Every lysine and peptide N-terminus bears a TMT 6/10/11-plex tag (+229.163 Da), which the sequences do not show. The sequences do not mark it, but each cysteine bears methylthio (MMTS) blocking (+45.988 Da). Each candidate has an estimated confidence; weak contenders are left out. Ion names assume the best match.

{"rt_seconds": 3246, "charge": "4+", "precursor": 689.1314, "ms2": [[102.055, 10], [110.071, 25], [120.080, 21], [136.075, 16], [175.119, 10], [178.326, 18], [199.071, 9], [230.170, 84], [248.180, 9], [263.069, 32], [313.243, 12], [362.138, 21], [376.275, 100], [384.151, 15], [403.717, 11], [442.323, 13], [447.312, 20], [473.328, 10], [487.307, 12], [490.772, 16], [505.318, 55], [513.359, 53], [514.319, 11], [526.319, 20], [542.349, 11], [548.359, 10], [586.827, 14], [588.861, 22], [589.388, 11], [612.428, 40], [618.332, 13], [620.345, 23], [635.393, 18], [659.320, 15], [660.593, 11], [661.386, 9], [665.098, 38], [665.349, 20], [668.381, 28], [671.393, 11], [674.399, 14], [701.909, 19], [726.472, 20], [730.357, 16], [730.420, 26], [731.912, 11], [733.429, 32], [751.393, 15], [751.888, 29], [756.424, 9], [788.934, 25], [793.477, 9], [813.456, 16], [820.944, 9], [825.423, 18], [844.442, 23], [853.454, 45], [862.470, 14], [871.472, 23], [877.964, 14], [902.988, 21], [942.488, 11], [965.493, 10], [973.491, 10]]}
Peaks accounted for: 102.055: imm(E), 136.075: imm(Y), 230.170: intact tag, 376.275: y1, 442.323: b2, 487.307: y2-H2O, 505.318: y2, 513.359: b3, 612.428: b4, 668.381: y3, 726.472: b5
Proposed peptides:
1. VLAVNQENEKLMEEYEK: good
Calculated monoisotopic mass: 2752.4926 Da
Precursor mass error: +1.4 ppm
Explained intensity: 32%
Bond coverage: 7 of 16
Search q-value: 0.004
Protein's organism: Mus musculus
Order taken from the database: V1-L2, Q6-E14

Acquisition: Sampled organism(s): Mus musculus. Sample details: strain: C57BL/6J; material: quadriceps muscle; extract: TiO2 phosphopeptide enrichment (acetyl-lysine flow-through); sex: female; mixed groups: young, aged, aged + Corylin, pooled reference. Peptides were generated by digestion with trypsin. What were the spectra measured on? Orbitrap Fusion Lumos.